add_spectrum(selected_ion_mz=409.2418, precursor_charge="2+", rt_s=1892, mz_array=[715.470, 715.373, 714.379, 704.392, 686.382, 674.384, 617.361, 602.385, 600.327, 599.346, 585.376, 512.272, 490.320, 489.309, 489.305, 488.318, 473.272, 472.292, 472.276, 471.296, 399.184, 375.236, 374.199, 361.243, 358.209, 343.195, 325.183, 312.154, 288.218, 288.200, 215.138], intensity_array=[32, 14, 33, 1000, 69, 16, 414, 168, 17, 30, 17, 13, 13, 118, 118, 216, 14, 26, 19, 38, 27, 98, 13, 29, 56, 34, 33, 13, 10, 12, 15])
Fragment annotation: y2 (288.200); b3-18 (312.154); y3-17 (358.209); y3 (375.236); y4-17 (471.296); y4 (488.318); b5-18 (512.272); y5-18 (599.346); y5 (617.361); y6-18 (686.382); y6 (704.392)
Candidates, best first:
* ISEISIR, probability 0.98
Elemental formula: C35H64N10O12 | Calculated monoisotopic mass: 816.4705 Da | Mass error: -1.8 ppm | Matched intensity: 72% | Bonds covered: 5 of 6 | Order not fixed by the main ion series: I6-R7
Another precursor seems to contribute: TIIQTIK (2+), giving b2 (215.138); y3 (361.243); y4 (489.305); y5 (602.385); y6 (715.470)

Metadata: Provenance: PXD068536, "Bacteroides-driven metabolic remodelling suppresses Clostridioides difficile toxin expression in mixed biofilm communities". Species of origin: Phocaeicola dorei CL02T00C15. The study asks how Bacteroides species change Clostridioides difficile toxin expression in mixed biofilms. Proteomics compares Phocaeicola (Bacteroides) dorei biofilms grown alone with biofilms co-cultured with C. difficile, three biological replicates each. Sample details: strain: CL02T00C15; medium: SAB+ broth. Protease for the digest: trypsin. The experiment used timsTOF Pro as its mass spectrometer.